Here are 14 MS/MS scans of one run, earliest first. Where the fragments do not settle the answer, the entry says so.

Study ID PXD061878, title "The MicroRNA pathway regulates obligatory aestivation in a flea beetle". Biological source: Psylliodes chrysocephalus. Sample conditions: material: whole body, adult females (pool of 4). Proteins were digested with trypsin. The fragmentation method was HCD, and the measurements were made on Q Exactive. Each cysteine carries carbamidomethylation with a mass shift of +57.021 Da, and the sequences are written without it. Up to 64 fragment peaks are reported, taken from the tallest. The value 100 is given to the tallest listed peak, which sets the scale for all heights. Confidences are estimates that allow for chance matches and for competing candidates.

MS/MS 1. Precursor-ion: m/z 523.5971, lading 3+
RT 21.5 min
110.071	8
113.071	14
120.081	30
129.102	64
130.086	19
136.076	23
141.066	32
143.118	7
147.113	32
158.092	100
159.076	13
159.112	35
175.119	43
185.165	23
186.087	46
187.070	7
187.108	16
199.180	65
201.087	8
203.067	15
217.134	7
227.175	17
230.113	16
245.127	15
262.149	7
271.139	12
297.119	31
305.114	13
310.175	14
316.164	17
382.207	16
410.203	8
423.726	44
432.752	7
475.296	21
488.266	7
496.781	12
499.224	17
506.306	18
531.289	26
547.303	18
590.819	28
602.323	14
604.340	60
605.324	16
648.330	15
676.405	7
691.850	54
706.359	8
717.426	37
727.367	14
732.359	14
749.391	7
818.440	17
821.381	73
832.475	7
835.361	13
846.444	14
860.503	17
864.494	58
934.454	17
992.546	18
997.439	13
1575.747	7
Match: NASDSTQFIEATKR via the M+1 peak
Conf.: 99%
Formula: C65H106N20O25
Protein's organism: Psylliodes chrysocephalus
Neutral mass: 1567.769 Da (M+1 peak)
Residues the ladder does not order: A11-K13
Interpreted peaks:
175.119: y1
475.296: y4
604.340: y5
717.426: y6
864.494: y7
432.752: y7^2
992.546: y8
496.781: y8^2
547.303: y9^2
590.819: y10^2
648.330: y11^2
691.850: y12^2
727.367: y13^2
186.087: b2
488.266: y8-NH3^2
158.092: a2
245.127: a3
120.081: F immonium

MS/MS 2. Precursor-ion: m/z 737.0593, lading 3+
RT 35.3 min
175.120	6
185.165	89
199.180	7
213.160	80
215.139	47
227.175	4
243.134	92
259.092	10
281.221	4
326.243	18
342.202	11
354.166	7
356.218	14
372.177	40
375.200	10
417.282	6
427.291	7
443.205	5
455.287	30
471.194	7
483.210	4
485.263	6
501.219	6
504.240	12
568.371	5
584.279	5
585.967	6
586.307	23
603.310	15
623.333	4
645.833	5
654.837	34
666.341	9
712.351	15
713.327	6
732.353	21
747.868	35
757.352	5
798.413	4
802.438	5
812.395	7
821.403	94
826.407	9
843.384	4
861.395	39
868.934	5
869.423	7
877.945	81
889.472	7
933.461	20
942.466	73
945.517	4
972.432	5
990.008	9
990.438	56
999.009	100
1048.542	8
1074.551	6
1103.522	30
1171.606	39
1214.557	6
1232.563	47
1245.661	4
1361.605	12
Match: LVIEIFADHPGQSGGAAEK[Methyl]GAK
Conf.: 70%
Runners-up: LVIEIFADHPGQSGGAAE[Methyl]KGAK, probability 10%; LVIEIFADHPGQSGGAAEKGAK[Methyl], probability 5%
Same sequence; the site is what is uncertain.
Protein's organism: Psylliodes chrysocephalus
Neutral mass: 2208.156 Da
Interpreted peaks (top candidate):
417.282: y4
802.438: y9
889.472: y10
1074.551: y12
1171.606: y13
586.307: y13^2
654.837: y14^2
712.351: y15^2
747.868: y16^2
821.403: y17^2
877.945: y18^2
942.466: y19^2
999.009: y20^2
666.341: y20^3
1048.542: y21^2
213.160: b2
326.243: b3
455.287: b4
568.371: b5
645.833: y14-H2O^2
812.395: y17-H2O^2
868.934: y18-H2O^2
869.423: y18-NH3^2
933.461: y19-H2O^2
990.008: y20-H2O^2
185.165: a2
427.291: a4
215.139: int IE-CO
243.134: int IE
342.202: int VIE
356.218: int IEI

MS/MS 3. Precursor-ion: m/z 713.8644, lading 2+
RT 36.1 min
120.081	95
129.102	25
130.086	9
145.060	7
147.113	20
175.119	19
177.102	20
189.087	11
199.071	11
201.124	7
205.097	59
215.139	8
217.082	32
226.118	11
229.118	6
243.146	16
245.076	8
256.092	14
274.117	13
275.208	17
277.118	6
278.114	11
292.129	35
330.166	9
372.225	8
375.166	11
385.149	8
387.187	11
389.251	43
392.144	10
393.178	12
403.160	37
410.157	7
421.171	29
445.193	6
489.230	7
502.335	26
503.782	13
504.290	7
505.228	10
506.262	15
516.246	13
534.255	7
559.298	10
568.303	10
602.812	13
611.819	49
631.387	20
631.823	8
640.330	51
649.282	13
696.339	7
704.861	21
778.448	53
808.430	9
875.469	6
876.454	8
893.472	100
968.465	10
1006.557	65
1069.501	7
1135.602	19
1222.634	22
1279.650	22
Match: FGSELDFEINKK
Conf.: 75%
Neutral mass: 1425.714 Da
Interpreted peaks:
147.113: y1
275.208: y2
389.251: y3
502.335: y4
778.448: y6
893.472: y7
1006.557: y8
503.782: y8^2
1135.602: y9
568.303: y9^2
1222.634: y10
611.819: y10^2
1279.650: y11
640.330: y11^2
205.097: b2
292.129: b3
421.171: b4
534.255: b5
649.282: b6
129.102: y1-H2O
130.086: y1-NH3
372.225: y3-NH3
875.469: y7-H2O
876.454: y7-NH3
559.298: y9-H2O^2
602.812: y10-H2O^2
274.117: b3-H2O
403.160: b4-H2O
516.246: b5-H2O
177.102: a2
393.178: a4
506.262: a5
704.861: prec-H2O^2
145.060: int GS
189.087: int SE-CO
199.071: int SE-H2O
201.124: int LD-CO
217.082: int SE
229.118: int LD
243.146: int NK
277.118: int FE
330.166: int SEL
387.187: int GSEL
392.144: int DFE
445.193: int SELD
505.228: int ELDF
120.081: F immonium

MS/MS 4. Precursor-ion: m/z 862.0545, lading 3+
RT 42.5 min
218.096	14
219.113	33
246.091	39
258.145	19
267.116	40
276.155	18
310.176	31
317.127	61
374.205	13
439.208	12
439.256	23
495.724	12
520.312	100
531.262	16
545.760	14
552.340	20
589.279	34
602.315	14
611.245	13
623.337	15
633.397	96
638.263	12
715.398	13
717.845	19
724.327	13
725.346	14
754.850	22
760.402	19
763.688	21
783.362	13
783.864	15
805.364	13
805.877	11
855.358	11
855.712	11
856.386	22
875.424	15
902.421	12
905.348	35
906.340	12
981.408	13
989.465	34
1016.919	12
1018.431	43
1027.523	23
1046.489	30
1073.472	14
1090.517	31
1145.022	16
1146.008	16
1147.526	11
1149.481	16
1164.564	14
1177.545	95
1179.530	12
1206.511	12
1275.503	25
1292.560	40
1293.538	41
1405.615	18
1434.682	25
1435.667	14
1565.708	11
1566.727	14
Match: YMN[Deamidated]GHSDVIMGSISTNDHALYEK via the M+1 peak
Conf.: 90%
Formula: C110H167N29O39S2
Protein's organism: Psylliodes chrysocephalus
Neutral mass: 2583.142 Da (M+1 peak)
Residues the ladder does not order: Y1-M2, G4-V8, A19-Y21, E22-K23
Interpreted peaks:
276.155: y2
623.337: y5
760.402: y6
875.424: y7
989.465: y8
1090.517: y9
545.760: y9^2
1177.545: y10
589.279: y10^2
1434.682: y13
717.845: y13^2
1565.708: y14
783.362: y14^2
725.346: y20^3
1145.022: y21^2
763.688: y21^3
905.348: b8
1018.431: b9
1149.481: b10
1206.511: b11
1293.538: b12
258.145: y2-H2O
1073.472: y9-NH3
1275.503: b12-H2O
638.263: b12-H2O^2
1146.008: b21-NH3^2
267.116: a2
855.712: prec-H2O^3
783.864: y14^2 isotope

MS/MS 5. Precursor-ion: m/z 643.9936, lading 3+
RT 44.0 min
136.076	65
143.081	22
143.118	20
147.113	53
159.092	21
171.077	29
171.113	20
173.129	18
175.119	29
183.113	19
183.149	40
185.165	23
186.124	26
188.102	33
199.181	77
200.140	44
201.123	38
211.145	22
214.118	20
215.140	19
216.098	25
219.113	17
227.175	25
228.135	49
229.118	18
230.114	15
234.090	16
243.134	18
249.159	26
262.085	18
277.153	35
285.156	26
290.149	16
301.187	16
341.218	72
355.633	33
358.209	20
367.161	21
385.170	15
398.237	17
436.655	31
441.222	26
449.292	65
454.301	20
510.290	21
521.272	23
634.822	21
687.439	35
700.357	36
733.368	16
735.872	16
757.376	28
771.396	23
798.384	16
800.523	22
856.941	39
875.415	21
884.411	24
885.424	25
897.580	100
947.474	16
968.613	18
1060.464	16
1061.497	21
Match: CTYFCSAAAPLAVEIKK via the M+1 peak
Conf.: 80%
Neutral mass: 1928.959 Da (M+1 peak)
Interpreted peaks:
147.113: y1
687.439: y6
800.523: y7
897.580: y8
449.292: y8^2
968.613: y9
262.085: b2
234.090: a2
214.118: int AAA
230.114: int SAA
510.290: int PLAVE
136.076: Y immonium

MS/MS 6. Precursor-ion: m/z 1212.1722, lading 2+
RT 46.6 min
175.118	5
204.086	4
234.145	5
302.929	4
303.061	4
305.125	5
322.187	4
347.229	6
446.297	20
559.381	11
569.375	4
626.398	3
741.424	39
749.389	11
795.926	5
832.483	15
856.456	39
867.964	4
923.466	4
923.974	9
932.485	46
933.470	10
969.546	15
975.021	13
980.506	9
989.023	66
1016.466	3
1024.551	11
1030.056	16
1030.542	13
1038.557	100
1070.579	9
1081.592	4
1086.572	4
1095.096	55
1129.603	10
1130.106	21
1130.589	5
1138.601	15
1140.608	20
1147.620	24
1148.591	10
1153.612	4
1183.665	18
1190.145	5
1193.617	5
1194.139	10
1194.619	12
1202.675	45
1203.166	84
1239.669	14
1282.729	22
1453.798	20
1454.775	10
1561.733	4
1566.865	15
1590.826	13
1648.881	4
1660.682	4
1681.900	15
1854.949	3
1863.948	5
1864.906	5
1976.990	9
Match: RVTVIGDDITIVGNHGSEIVISK via the M+1 peak
Conf.: 99%
Formula: C105H180N30O35
Protein's organism: Psylliodes chrysocephalus
Neutral mass: 2422.330 Da (M+1 peak)
Residues the ladder does not order: R1-I5, G13-N14, G16-S17
Interpreted peaks:
234.145: y2
347.229: y3
446.297: y4
559.381: y5
832.483: y8
1140.608: y11
1239.669: y12
1566.865: y15
1681.900: y16
569.375: b5
626.398: b6
741.424: b7
856.456: b8
969.546: b9
1070.579: b10
1183.665: b11
1282.729: b12
1453.798: b14
795.926: b15^2
867.964: b17^2
1863.948: b18
932.485: b18^2
989.023: b19^2
1038.557: b20^2
1095.096: b21^2
1138.601: b22^2
975.021: y19-H2O^2
1024.551: y20-H2O^2
923.466: b18-H2O^2
923.974: b18-NH3^2
980.506: b19-NH3^2
1030.056: b20-NH3^2
1086.572: b21-NH3^2
1129.603: b22-H2O^2
1130.106: b22-NH3^2
1202.675: prec-H2O^2
1203.166: prec-NH3^2

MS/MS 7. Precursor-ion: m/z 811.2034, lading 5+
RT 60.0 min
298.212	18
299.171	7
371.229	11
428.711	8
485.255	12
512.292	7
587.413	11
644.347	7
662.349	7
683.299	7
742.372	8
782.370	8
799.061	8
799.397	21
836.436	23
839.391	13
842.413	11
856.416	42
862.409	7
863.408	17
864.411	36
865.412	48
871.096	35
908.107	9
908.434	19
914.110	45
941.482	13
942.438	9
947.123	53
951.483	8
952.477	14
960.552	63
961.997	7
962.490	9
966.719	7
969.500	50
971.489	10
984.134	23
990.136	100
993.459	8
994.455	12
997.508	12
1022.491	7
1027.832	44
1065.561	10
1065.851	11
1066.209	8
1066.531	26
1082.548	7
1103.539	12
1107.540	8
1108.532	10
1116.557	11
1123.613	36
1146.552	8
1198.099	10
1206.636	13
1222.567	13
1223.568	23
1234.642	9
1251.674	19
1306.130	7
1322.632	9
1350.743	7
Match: VAVGANTENLIEVESEYTHANHPRPDGFGENDLTLLK via the M+2 peak
Conf.: 90%
Formula: C176H273N49O61
Protein's organism: Psylliodes chrysocephalus
Neutral mass: 4050.981 Da (M+2 peak)
Residues the ladder does not order: V1-N6, S15-E16, T18-H19, N21-H22, P23-D26, G27-D32, L33-K37
Interpreted peaks:
587.413: y5
1206.636: y11
836.436: y15^2
961.997: y17^2
997.508: y18^2
1116.557: y20^2
1198.099: y21^2
799.061: y21^3
1306.130: y23^2
871.096: y23^3
914.110: y24^3
947.123: y25^3
990.136: y26^3
1027.832: y27^3
1103.539: y29^3
1146.552: y30^3
512.292: b6
742.372: b8
856.416: b9
969.500: b10
1107.540: y20-H2O^2
839.391: b9-NH3
951.483: b10-H2O
952.477: b10-NH3
1065.561: b11-NH3
299.171: int AVGA
799.397: y21^3 isotope

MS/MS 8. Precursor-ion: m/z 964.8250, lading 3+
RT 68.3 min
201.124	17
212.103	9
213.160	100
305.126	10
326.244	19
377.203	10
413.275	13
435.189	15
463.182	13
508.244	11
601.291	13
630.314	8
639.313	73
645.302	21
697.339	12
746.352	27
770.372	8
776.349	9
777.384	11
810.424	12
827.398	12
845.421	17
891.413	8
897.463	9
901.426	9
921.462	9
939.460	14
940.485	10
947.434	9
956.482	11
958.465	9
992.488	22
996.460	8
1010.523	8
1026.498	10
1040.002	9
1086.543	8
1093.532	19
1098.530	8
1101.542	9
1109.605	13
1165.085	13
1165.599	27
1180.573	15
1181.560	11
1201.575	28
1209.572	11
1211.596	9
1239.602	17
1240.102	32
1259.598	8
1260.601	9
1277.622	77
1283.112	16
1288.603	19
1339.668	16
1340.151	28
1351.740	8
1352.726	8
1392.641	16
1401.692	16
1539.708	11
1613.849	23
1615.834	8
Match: IVLSPNVKEELEFDPSTFVTHMTEK via the M+2 peak
Conf.: 99%
Formula: C130H204N30O42S
Protein's organism: Psylliodes chrysocephalus
Neutral mass: 2891.453 Da (M+2 peak)
Residues the ladder does not order: I1-V2, P5-E10, L11-E12, T23-K25
Interpreted peaks:
377.203: y3
508.244: y4
645.302: y5
746.352: y6
845.421: y7
992.488: y8
1093.532: y9
1180.573: y10
1277.622: y11
639.313: y11^2
1392.641: y12
1539.708: y13
770.372: y13^2
891.413: y15^2
1239.602: y21^2
1283.112: y22^2
1339.668: y23^2
213.160: b2
326.244: b3
413.275: b4
1109.605: b10
1351.740: b12
1613.849: b14
827.398: y7-H2O
1259.598: y11-H2O
1260.601: y11-NH3
630.314: y11-H2O^2
947.434: y16-NH3^2
958.465: prec-NH3^3
201.124: int LS
212.103: int PN
1240.102: y21^2 isotope

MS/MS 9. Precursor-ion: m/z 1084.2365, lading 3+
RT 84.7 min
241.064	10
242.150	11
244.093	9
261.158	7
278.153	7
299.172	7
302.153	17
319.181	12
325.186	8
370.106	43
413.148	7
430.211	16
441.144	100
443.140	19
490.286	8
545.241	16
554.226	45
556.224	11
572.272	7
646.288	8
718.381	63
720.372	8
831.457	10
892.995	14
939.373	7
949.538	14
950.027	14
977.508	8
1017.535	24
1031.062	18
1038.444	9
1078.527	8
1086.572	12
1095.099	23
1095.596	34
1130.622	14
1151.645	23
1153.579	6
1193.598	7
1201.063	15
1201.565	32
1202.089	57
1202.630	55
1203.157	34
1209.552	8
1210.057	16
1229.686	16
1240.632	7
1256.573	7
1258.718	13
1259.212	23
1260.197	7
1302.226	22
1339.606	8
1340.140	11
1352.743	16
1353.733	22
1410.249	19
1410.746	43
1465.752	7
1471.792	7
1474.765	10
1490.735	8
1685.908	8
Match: MGLQDTSLTLQYLSCLRPNIIIPMTLEK via the M+2 peak
Conf.: 85%
Formula: C143H242N36O43S3
Protein's organism: Psylliodes chrysocephalus
Neutral mass: 3249.688 Da (M+2 peak)
Residues the ladder does not order: M1-L3, L8-T9, S14-I21, P23-M24, T25-K28
Interpreted peaks:
490.286: y4
718.381: y6
831.457: y7
892.995: y15^2
949.538: y16^2
1031.062: y17^2
1095.099: y18^2
1151.645: y19^2
1258.718: y21^2
1302.226: y22^2
1352.743: y23^2
1410.249: y24^2
302.153: b3
430.211: b4
545.241: b5
646.288: b6
1086.572: y18-NH3^2
1465.752: y25-NH3^2
299.172: int GLQ
325.186: int PNI
572.272: int PMTLE
1095.596: y18^2 isotope
1259.212: y21^2 isotope
1410.746: y24^2 isotope

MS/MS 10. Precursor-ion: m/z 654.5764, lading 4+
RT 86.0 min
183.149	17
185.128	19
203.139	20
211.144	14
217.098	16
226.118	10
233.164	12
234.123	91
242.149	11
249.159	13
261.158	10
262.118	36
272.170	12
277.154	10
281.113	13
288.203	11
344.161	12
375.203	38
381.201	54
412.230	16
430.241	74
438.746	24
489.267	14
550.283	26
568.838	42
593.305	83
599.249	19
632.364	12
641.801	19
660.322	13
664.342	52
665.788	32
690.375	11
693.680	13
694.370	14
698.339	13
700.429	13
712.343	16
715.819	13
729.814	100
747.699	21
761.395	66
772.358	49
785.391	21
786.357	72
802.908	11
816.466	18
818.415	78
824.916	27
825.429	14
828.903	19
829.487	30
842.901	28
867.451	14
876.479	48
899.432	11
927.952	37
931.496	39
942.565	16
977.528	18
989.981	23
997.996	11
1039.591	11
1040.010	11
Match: NFLYVSQDPIDQLLLGPAYGTPR, carrying a calcium ion in place of two protons (+37.947 Da) at an undetermined site
Conf.: 90%
Protein's organism: Psylliodes chrysocephalus
Neutral mass: 2614.276 Da
Interpreted peaks:
272.170: y2
430.241: y4
593.305: y5
664.342: y6
761.395: y7
381.201: y7^2
818.415: y8
931.496: y9
824.916: y15^2
989.981: y18^2
262.118: b2
375.203: b3
412.230: y4-H2O
234.123: a2
226.118: int GPA

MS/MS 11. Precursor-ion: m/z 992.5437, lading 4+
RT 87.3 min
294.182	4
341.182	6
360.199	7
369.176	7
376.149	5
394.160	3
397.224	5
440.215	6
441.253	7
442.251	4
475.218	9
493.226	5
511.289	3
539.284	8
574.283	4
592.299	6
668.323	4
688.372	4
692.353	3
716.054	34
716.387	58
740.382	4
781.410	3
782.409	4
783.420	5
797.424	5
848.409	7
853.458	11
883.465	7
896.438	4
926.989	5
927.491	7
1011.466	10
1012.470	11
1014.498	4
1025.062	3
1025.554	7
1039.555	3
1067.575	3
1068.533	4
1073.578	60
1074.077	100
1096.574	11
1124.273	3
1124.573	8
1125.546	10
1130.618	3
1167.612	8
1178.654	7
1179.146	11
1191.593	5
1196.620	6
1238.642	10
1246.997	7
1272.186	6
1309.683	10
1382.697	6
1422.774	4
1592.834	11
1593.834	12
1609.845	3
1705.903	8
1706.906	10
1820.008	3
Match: ILPDGVAVELDATKWPIPPVFPWLAAAGGVHESELLR via the M+3 peak
Conf.: 90%
Formula: C187H287N45O50
Protein's organism: Psylliodes chrysocephalus
Neutral mass: 3966.146 Da (M+3 peak)
Residues the ladder does not order: I1-K14, W15-P16, P19-V20, F21-P22, W23-L24, G29-V30, H31-R37
Interpreted peaks:
883.465: y7
1039.555: y9
1096.574: y10
1167.612: y11
1238.642: y12
1309.683: y13
926.989: y17^2
1025.062: y19^2
1073.578: y20^2
716.054: y20^3
1422.774: b14
1705.903: b16
853.458: b16^2
1178.654: b22^2
294.182: int PPV
369.176: int PDGV
397.224: int WPI
440.215: int PDGVA
441.253: int PPVF
539.284: int PDGVAV
716.387: y20^3 isotope
927.491: y17^2 isotope
1074.077: y20^2 isotope
1179.146: b22^2 isotope
1706.906: b16 isotope

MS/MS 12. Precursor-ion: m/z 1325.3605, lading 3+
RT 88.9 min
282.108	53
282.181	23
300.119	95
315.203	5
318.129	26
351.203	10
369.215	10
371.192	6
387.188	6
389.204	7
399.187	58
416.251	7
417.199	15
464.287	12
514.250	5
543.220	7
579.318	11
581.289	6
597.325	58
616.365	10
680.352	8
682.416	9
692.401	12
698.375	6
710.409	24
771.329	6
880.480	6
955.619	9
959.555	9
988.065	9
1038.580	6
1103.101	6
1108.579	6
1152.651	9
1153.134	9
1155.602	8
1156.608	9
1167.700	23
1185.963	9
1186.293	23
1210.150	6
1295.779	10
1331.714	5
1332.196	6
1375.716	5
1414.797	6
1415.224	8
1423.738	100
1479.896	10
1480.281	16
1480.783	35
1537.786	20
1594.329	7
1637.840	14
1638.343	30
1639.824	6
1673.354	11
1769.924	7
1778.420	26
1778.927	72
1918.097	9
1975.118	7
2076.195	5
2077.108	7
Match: DTTVPIASIDIPSGWDVETGPPEDAIKPDLLISLTAPK via the M+2 peak
Conf.: 99%
Formula: C179H287N41O60
Protein's organism: Psylliodes chrysocephalus
Neutral mass: 3973.060 Da (M+2 peak)
Residues the ladder does not order: D1-T3, P12-S13, G14-W15, P21-D24, A25-I26, P28-D29, S33-L34, A36-K38
Interpreted peaks:
315.203: y3
416.251: y4
616.365: y6
955.619: y9
1167.700: y11
1295.779: y12
1479.896: y14
1918.097: y18
959.555: y18^2
1975.118: y19
988.065: y19^2
2076.195: y20
1038.580: y20^2
1103.101: y21^2
1152.651: y22^2
1210.150: y23^2
1331.714: y25^2
1423.738: y27^2
1480.281: y28^2
1537.786: y29^2
1594.329: y30^2
1637.840: y31^2
1673.354: y32^2
1778.420: y34^2
318.129: b3
417.199: b4
514.250: b5
698.375: b7
1778.927: b34^2
1415.224: y27-NH3^2
300.119: b3-H2O
399.187: b4-H2O
680.352: b7-H2O
880.480: b9-H2O
1108.579: b11-H2O
1769.924: b34-H2O^2
389.204: a4
282.181: int PIA
369.215: int PIAS
387.188: int ASID
543.220: int PSGWD
597.325: int PIASID
1480.783: y28^2 isotope
1638.343: y31^2 isotope

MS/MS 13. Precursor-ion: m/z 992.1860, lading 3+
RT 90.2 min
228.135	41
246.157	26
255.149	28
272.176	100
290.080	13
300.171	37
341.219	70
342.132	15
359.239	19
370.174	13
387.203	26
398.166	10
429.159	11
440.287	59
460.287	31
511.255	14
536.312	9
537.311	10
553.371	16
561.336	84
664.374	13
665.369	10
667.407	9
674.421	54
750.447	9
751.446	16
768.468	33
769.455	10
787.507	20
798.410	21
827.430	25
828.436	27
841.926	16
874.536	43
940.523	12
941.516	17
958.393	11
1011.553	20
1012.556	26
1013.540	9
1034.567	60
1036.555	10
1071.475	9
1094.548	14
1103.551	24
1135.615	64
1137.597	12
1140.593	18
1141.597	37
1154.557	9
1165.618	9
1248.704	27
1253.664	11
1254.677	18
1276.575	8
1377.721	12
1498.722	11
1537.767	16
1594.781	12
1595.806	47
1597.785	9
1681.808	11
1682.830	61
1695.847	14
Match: NILVLNTPGGN[Deamidated]AISACELTCSLITTLAR via the M+1 peak
Conf.: 90%
Formula: C126H217N35O43S2
Protein's organism: Psylliodes chrysocephalus
Neutral mass: 2973.536 Da (M+1 peak)
Residues the ladder does not order: N1-I2, P8-A12, S14-A15, C16-E17, A27-R28
Interpreted peaks:
246.157: y2
359.239: y3
460.287: y4
561.336: y5
674.421: y6
787.507: y7
874.536: y8
1034.567: y9
1135.615: y10
1248.704: y11
1537.767: y13
1695.847: y15
1103.551: y21^2
228.135: b2
341.219: b3
440.287: b4
553.371: b5
667.407: b6
768.468: b7
1165.618: b12
1094.548: y21-H2O^2
750.447: b7-H2O
290.080: int CE
370.174: int NTPG
398.166: int PGGN[Deamidated]A
511.255: int PGGN[Deamidated]AI
751.446: b7-H2O isotope

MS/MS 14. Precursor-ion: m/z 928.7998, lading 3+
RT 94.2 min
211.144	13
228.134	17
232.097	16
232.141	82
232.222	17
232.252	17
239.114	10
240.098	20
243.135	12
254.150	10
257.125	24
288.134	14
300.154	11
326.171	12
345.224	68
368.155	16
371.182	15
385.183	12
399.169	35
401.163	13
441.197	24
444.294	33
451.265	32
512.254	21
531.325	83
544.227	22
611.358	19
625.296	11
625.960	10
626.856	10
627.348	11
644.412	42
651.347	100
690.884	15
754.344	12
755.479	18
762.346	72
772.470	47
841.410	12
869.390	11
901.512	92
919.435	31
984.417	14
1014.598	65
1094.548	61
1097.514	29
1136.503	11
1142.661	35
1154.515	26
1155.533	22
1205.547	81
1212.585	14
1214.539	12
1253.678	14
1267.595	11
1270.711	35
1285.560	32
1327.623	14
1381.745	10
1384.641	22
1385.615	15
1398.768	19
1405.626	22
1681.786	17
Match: EGLEDPLDDLGMVQQQLEQLSVIGR via the M+2 peak
Conf.: 98%
Formula: C118H196N32O43S
Protein's organism: Psylliodes chrysocephalus
Neutral mass: 2783.378 Da (M+2 peak)
Residues the ladder does not order: E1-L3, E4-D5, P6-D8, G24-R25
Interpreted peaks:
232.141: y2
345.224: y3
444.294: y4
531.325: y5
644.412: y6
772.470: y7
901.512: y8
451.265: y8^2
1014.598: y9
1142.661: y10
1270.711: y11
1398.768: y12
300.154: b3
544.227: b5
869.390: b8
984.417: b9
1097.514: b10
1154.515: b11
1285.560: b12
1384.641: b13
1253.678: y11-NH3
626.856: y11-H2O^2
627.348: y11-NH3^2
1381.745: y12-NH3
690.884: y12-H2O^2
1136.503: b11-H2O
211.144: int PL
228.134: int VQ
243.135: int LE
257.125: int QQ
326.171: int DPL
385.183: int QQQ
441.197: int DPLD